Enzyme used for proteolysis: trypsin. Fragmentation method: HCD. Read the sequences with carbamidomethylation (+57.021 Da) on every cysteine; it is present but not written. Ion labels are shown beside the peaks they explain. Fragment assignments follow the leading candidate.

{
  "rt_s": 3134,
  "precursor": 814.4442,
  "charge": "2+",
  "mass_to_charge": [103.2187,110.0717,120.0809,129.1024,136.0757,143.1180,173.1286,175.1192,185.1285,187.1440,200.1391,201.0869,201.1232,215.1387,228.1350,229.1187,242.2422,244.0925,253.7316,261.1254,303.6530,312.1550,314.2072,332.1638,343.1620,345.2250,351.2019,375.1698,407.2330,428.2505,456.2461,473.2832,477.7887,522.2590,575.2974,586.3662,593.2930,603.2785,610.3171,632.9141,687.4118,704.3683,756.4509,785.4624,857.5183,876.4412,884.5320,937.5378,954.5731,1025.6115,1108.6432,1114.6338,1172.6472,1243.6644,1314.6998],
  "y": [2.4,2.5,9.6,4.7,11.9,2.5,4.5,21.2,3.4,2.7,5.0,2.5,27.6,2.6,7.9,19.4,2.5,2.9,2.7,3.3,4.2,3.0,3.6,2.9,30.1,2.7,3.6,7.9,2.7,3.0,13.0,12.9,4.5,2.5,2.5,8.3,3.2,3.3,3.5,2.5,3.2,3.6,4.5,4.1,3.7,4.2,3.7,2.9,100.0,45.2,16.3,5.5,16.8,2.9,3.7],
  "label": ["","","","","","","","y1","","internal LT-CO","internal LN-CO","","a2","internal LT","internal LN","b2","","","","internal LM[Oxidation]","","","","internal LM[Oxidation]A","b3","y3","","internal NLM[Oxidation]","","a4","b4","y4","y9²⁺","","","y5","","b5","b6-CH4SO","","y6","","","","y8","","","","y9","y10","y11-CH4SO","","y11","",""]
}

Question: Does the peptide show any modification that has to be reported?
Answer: Yep: oxidation on M5.

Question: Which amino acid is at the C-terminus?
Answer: That is arginine (R).

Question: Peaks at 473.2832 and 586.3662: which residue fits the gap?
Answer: Taking the difference yields 113.0830, in agreement with leucine or isoleucine (L/I), residue mass 113.0841.

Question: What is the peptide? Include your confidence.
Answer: DLNLM[Oxidation]APGLTIQAVR 99%